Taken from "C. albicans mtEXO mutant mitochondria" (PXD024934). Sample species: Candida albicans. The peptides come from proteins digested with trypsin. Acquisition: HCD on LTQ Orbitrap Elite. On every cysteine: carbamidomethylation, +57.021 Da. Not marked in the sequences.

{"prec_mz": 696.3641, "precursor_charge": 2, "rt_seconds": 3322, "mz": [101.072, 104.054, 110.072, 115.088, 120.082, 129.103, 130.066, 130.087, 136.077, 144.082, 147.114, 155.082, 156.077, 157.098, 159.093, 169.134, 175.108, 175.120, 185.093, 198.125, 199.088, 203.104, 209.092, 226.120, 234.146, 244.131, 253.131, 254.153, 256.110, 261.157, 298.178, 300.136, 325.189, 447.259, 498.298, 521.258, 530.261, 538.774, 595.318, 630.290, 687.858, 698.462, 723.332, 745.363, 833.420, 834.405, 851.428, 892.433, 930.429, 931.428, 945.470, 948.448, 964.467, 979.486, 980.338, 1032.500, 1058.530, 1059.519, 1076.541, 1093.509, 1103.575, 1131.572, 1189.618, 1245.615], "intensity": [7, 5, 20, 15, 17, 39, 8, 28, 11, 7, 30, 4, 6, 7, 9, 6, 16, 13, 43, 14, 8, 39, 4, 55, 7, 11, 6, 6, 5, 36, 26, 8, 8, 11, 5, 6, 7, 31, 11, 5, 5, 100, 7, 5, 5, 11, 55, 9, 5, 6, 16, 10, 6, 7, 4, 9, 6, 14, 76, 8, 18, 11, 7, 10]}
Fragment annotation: imm Q 101.072; y1-H2O 129.103; y1-NH3 130.087; y1 147.114; a2 175.108; b2-H2O 185.093; int. PQ-CO 198.125; b2 203.104; int. PQ 226.120; y2-NH3 244.131; y2 261.157; b3-H2O 298.178; y4 447.259; y10-NH3²⁺ 530.261; y10²⁺ 538.774; y11²⁺ 595.318; int. PQPAVD(na) 630.290; y8-H2O 833.420; y8-NH3 834.405; y8 851.428; b9 945.470; y9 979.486; b10 1032.500; y10-H2O 1058.530; y10-NH3 1059.519; y10 1076.541; a11 1103.575; b11 1131.572; y11 1189.618; b12 1245.615
Call: TTLPQPAVDSVNK and a sodium ion in place of a proton (+21.982 Da), position not fixed by the fragments
Confidence in the match: high, 90%
Organism: Candida albicans